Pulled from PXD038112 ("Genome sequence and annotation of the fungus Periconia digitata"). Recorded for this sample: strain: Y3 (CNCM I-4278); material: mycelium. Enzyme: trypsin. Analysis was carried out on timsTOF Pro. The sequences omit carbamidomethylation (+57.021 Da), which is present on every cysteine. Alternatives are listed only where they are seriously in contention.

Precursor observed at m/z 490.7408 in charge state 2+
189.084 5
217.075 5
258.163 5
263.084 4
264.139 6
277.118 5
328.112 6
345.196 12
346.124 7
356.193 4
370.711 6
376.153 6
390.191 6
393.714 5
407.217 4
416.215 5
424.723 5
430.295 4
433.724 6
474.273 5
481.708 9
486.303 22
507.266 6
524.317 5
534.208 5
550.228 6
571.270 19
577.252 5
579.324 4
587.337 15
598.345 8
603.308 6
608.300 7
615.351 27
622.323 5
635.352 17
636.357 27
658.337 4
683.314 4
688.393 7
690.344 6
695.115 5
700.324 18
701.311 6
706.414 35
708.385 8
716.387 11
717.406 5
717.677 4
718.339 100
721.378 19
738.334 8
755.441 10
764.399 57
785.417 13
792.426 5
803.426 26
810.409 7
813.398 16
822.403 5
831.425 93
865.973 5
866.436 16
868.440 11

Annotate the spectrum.
718.339 = b6; 831.425 = b7; 764.399 = y6; 803.426 = a7; 486.303 = internal KPFL; 571.270 = b5; 700.324 = b6-H2O; 635.352 = y5; 346.124 = b3; 507.266 = y4; 328.112 = b3-H2O; 701.311 = b6-NH3; 690.344 = a6; 189.084 = a2; 416.215 = b7++

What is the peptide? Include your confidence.
DTEKPFLM - 99%

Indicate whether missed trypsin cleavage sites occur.
There are none.